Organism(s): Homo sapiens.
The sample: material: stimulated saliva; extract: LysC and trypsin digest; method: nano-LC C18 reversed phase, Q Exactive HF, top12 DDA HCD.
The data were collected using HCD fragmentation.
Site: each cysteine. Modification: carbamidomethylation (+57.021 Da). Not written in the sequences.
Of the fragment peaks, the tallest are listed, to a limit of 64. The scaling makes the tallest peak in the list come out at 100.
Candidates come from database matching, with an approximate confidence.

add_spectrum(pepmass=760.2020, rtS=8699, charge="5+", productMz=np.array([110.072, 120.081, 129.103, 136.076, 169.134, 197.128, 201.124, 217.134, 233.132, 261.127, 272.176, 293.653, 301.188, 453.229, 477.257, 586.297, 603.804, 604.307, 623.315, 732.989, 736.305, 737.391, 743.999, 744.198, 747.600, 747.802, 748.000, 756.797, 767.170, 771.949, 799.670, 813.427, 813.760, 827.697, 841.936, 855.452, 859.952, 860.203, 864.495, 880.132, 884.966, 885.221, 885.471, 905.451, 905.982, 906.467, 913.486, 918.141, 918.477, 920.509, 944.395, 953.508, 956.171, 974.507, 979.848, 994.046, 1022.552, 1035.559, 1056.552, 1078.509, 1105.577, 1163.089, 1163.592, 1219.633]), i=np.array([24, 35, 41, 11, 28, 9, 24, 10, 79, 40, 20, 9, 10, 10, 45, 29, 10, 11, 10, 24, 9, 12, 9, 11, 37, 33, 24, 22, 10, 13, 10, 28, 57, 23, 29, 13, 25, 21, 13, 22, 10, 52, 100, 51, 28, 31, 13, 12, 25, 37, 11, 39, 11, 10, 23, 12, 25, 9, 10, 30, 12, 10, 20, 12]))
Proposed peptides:
- M[Oxidation]LTELEKALNSIIDVYHKYSLIKGNFHAVYRD (90%)
Elemental formula: C173H270N44O50S
Calculated mass: 3795.9658 Da
Mass error: +2.1 ppm
Intensity explained: 39%
Protein match: Protein S100-A8 (S100A8, P05109)
Position in protein: 1-32
Peak labels: 623.315 -> y5, 1078.509 -> y9, 603.804 -> y10 2+, 841.936 -> y14 2+, 905.982 -> y15 2+, 974.507 -> y16 2+, 1105.577 -> y18 2+, 737.391 -> y18 3+, 1163.089 -> y19 2+, 1219.633 -> y20 2+, 813.427 -> y20 3+, 880.132 -> y22 3+, 918.141 -> y23 3+, 261.127 -> b2, 604.307 -> b5, 197.128 -> b2-CH4SO, 586.297 -> b5-H2O, 233.132 -> a2, 756.797 -> parent-NH3 5+, 110.072 -> imm(H), 120.081 -> imm(F), 136.076 -> imm(Y), 813.760 -> y20 3+ isotope, 918.477 -> y23 3+ isotope, 1163.592 -> y19 2+ isotope